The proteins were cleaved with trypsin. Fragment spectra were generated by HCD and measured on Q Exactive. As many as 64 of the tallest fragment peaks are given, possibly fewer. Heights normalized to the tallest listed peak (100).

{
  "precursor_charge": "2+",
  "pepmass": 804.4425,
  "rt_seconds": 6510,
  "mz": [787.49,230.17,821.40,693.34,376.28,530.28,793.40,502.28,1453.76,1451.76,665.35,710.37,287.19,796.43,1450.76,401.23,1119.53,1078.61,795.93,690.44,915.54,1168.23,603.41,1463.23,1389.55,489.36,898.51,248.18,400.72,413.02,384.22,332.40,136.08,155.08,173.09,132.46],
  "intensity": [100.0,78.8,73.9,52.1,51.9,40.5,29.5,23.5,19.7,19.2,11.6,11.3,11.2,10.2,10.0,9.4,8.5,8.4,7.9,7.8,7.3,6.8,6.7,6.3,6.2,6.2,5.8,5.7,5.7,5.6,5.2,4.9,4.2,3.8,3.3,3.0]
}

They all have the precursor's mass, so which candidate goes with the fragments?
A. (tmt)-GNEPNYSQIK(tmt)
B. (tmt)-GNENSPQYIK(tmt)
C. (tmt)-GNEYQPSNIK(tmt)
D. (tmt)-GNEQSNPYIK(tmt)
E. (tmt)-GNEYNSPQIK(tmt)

Result: C, (tmt)-GNEYQPSNIK(tmt). Matched b and y fragment ions: 7 for A, 7 for B, 13 for C, 7 for D and 9 for E.

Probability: 0.99
Explained peaks: y1 +K(tmt) 376.28 | y2 +I 489.36 | y3 +N 603.41 | y4 +S 690.44 | y5 +P 787.49 | y6 +Q 915.54 | y7 +Y 1078.61 | b1 +(tmt)-G 287.19 | b2 +N 401.23 | b3 +E 530.28 | b4 +Y 693.34 | b5 +Q 821.40 | b8 +PSN 1119.53 | y6-17 898.51 | a3 502.28 | a4 665.35 | a5 793.40 | prec-17^2+ 795.93 | immonium Y 136.08 | cleaved tag 230.17 | prec-17^2+ isotope 796.43